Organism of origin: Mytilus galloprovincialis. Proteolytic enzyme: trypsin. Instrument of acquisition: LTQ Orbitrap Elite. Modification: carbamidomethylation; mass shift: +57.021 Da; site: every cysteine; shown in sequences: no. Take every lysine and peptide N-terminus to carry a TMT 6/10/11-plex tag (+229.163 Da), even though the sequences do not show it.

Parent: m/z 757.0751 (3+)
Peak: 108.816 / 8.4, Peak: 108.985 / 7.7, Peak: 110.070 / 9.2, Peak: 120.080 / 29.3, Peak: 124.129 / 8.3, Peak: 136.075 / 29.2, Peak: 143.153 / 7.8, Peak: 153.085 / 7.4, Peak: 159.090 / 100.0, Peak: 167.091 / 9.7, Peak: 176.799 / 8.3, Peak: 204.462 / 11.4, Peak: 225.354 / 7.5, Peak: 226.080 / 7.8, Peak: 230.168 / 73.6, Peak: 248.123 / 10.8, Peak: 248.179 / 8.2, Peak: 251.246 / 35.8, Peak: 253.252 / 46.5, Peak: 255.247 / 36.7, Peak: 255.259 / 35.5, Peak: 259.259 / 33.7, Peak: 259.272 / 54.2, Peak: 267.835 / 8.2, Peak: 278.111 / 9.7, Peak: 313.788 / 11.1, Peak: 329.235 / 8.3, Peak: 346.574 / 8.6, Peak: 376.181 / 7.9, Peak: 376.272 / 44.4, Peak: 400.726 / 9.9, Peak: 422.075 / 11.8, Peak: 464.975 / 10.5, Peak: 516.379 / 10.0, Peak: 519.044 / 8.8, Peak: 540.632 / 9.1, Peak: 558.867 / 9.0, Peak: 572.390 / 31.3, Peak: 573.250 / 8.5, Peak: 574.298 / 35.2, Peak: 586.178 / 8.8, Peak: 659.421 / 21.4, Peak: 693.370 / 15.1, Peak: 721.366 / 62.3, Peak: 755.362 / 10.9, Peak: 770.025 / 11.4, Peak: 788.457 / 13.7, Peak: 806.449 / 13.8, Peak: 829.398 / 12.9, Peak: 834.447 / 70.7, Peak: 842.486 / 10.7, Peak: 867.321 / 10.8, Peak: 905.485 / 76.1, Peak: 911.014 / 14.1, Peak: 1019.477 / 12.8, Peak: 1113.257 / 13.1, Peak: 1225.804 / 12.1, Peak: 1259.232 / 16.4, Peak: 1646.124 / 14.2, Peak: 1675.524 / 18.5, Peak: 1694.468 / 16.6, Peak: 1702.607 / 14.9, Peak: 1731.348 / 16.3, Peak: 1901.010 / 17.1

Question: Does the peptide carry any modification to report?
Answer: No modification to report.

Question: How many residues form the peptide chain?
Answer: Peptide length = 15 residues.

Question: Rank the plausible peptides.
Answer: SQEFLAWLYNESPVK
Confidence: very strong, 99%
Alternatives: none in contention

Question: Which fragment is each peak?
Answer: 159.090 (Imm-W), 905.485 (b6), 230.168 (cleaved tag), 834.447 (b5), 721.366 (b4), 376.272 (y1), 574.298 (b3), 572.390 (y3), 120.080 (Imm-F), 136.075 (Imm-Y), 659.421 (y4), 693.370 (a4), 806.449 (a5), 788.457 (y5)

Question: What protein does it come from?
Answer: alpha-L-fucosidase (MGAL_10B020614, A0A8B6BNN3), residues 244 to 258.

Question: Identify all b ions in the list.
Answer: b3, b4, b5 and b6.

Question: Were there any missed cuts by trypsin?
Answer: Count: 0.